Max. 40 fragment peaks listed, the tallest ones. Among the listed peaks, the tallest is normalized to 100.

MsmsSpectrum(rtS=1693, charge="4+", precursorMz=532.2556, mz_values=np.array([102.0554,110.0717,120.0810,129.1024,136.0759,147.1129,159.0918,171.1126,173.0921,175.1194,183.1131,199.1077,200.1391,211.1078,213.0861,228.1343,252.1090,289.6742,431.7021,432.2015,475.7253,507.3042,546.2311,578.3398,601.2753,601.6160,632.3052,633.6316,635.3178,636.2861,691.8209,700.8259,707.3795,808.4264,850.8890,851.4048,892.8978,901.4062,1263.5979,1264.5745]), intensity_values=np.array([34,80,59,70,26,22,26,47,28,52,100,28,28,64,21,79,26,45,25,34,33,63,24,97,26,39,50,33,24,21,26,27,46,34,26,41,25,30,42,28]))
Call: LNPTWNHPDQDTEAGFKR (prob. 99%)
Modified residues: none
Calculated monoisotopic mass: 2124.9977 Da
Precursor error: -2.1 ppm
Matched intensity: 70%
Bonds covered: 10 of 17
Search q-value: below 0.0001
From protein: MYG1 exonuclease (MYG1, Q9HB07)
Location: 202-219
Taxon: Homo sapiens
Residues whose order the peaks leave open: L1-N2, W5-N6, P8-D11, G15-K17
Identified fragments: 175.1194 = y1, 507.3042 = y4, 578.3398 = y5, 289.6742 = y5(2+), 707.3795 = y6, 808.4264 = y7, 1263.5979 = y11, 632.3052 = y11(2+), 700.8259 = y12(2+), 850.8890 = y14(2+), 901.4062 = y15(2+), 601.2753 = y15(3+), 633.6316 = y16(3+), 228.1343 = b2, 691.8209 = y12-H2O(2+), 892.8978 = y15-NH3(2+), 211.1078 = b2-NH3, 200.1391 = a2, 171.1126 = PT-CO internal, 199.1077 = PT internal, 213.0861 = PD internal, 252.1090 = NH internal, 636.2861 = PTWNH internal, 102.0554 = Imm-E, 110.0717 = Imm-H, 120.0810 = Imm-F, 159.0918 = Imm-W

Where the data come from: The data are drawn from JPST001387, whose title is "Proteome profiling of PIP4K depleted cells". Source organism: Homo sapiens. Sample conditions: strain: U2OS; material: cells. Enzyme used for proteolysis: trypsin. Spectra from Q Exactive.